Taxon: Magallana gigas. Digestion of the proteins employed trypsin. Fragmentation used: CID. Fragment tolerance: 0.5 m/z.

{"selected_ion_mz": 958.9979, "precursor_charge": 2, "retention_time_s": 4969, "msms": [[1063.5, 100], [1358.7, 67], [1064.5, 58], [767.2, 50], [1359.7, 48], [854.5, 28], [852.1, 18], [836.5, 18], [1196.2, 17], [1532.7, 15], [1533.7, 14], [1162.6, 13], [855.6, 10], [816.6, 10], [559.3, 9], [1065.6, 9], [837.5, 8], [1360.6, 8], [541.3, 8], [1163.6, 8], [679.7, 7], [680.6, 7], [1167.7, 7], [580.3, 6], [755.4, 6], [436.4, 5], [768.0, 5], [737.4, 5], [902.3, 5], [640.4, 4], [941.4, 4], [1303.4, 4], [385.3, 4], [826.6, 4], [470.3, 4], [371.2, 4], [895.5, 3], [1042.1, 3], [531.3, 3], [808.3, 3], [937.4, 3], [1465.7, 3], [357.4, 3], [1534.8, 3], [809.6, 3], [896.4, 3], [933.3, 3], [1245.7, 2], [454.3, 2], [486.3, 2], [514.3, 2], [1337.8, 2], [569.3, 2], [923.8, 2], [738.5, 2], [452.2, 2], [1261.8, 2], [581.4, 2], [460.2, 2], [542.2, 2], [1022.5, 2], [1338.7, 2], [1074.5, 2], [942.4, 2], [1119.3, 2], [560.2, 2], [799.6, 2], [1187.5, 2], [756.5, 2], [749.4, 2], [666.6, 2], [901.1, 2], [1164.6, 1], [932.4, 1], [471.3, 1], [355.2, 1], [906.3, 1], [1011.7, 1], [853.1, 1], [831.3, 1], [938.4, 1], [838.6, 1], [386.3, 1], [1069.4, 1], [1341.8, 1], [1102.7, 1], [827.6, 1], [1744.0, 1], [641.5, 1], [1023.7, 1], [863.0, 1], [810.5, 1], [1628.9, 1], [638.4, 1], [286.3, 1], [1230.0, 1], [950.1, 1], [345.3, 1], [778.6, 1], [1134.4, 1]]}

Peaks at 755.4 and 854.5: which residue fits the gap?
The observed gap, 99.1, agrees with the residue mass of valine (V), 99.1.

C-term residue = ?
R = arginine.

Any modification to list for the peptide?
Yes. The peptide carries the following: propionamide on C5.

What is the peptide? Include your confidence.
1. TIAVC[Propionamide]PVVPASEVQYNR (confidence 90%)

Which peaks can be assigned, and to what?
m/z 452.2: y3
m/z 580.3: y4
m/z 808.3: y6
m/z 895.5: y7
m/z 1063.5: y9
m/z 1162.6: y10
m/z 1261.8: y11
m/z 1358.7: y12
m/z 1532.7: y13
m/z 767.2: y13 2+
m/z 816.6: y14 2+
m/z 852.1: y15 2+
m/z 385.3: b4
m/z 559.3: b5
m/z 755.4: b7
m/z 854.5: b8
m/z 1337.8: b13
m/z 1465.7: b14
m/z 1628.9: b15
m/z 541.3: b5-H2O
m/z 737.4: b7-H2O
m/z 836.5: b8-H2O
m/z 531.3: a5
m/z 826.6: a8
m/z 386.3: b4 isotope
m/z 542.2: b5-H2O isotope
m/z 560.2: b5 isotope
m/z 581.4: y4 isotope
m/z 738.5: b7-H2O isotope
m/z 756.5: b7 isotope
m/z 837.5: b8-H2O isotope
m/z 855.6: b8 isotope
m/z 1064.5: y9 isotope
m/z 1163.6: y10 isotope
m/z 1338.7: b13 isotope
m/z 1359.7: y12 isotope
m/z 1533.7: y13 isotope